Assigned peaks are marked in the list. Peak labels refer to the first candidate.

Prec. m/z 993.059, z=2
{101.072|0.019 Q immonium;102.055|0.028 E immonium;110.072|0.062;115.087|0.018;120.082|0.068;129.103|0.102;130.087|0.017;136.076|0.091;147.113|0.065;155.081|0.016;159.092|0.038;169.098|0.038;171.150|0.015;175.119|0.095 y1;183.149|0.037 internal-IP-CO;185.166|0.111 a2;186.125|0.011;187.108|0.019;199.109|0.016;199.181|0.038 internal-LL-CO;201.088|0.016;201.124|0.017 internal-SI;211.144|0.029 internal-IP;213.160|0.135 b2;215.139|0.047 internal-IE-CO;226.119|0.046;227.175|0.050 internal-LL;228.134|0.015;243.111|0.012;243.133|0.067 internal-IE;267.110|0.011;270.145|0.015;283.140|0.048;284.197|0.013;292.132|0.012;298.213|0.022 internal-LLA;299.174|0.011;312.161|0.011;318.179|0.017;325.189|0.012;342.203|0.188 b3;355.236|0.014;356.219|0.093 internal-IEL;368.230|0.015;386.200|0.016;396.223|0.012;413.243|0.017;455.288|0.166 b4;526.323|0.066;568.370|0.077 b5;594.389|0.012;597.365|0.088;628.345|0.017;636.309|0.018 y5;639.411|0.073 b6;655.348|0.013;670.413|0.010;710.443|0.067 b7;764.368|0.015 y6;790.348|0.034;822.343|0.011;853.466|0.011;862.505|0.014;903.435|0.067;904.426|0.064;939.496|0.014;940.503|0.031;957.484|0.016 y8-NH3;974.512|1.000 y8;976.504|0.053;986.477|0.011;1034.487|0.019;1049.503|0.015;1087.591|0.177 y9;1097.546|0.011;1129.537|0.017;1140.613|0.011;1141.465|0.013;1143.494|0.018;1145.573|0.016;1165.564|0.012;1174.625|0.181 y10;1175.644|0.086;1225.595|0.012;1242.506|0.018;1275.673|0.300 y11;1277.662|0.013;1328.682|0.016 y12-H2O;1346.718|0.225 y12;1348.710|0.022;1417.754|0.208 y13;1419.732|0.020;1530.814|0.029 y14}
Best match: VIELLAATSIPLQTSC(+57.02)IR - 0.99
Molecular formula: C87H153N23O27S
Matched intensity: 67%
Backbone bonds with an ion: 12 of 17
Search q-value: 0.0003
Protein match: Importin subunit alpha (Tb06.5F5.40, Q583S0)
Neutral mass: 1984.103 Da
Order not fixed by the main ion series: V1-I2, P11-L12, T14-I17

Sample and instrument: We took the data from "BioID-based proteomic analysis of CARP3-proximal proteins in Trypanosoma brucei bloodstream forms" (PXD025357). The biological material was derived from Trypanosoma brucei. Sample details: material: cells; time: bloodstream form. Cleaved with trypsin. Analysis was carried out on Q Exactive. Charge deconvolution was applied to those fragments whose charge was readable.